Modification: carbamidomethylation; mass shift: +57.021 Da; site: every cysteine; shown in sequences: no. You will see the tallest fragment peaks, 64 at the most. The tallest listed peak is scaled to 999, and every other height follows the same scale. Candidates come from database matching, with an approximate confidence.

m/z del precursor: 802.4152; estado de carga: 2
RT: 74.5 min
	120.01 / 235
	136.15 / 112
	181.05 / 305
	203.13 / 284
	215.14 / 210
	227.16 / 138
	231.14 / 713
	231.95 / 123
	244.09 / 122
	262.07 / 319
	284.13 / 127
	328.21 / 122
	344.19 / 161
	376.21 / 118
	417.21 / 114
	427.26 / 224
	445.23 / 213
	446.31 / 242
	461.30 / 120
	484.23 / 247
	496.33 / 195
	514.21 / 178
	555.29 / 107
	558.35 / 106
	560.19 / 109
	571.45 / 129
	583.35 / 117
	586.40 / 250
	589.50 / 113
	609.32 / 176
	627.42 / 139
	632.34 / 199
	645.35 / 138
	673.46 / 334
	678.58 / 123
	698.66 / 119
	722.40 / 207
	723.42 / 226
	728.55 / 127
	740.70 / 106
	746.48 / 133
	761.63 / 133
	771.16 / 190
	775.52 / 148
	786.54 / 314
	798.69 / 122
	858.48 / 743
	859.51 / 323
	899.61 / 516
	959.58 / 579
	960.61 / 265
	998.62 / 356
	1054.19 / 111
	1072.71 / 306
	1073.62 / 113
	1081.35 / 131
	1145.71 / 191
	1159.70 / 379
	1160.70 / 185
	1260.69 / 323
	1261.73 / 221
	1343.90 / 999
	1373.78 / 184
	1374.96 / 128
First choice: TELTSLTPEWAVEK
Certainty: high
PTMs: none | Calculated mass: 1602.8141 Da | Error: +1.1 ppm | Intensity explained: 45% | Protein: Filamin/ABP280 repeat-containing protein (TGME49_271780, S8F1N8) | Location: 1670-1683
Annotation: a_2 203.13; b_2 231.14; b_3 344.19; a_4 417.21; b_4-H2O 427.26; b_4 445.23; y_4 446.31; b_5-H2O 514.21; b_6-H2O 627.42; y_5 632.34; b_6 645.35; y_12-H2O^2 678.58; b_7 746.48; y_7 858.48; y_7+i 859.51; y_8 959.58; y_8+i 960.61; y_9 1072.71; y_9+i 1073.62; y_10 1159.70; y_10+i 1160.70; y_11 1260.69; y_11+i 1261.73; y_12 1373.78; y_12+i 1374.96

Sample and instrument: Sample origin: Toxoplasma gondii. Digested with trypsin. Run on Orbitrap Eclipse. The fragment scans are low resolution (about ±0.5 m/z).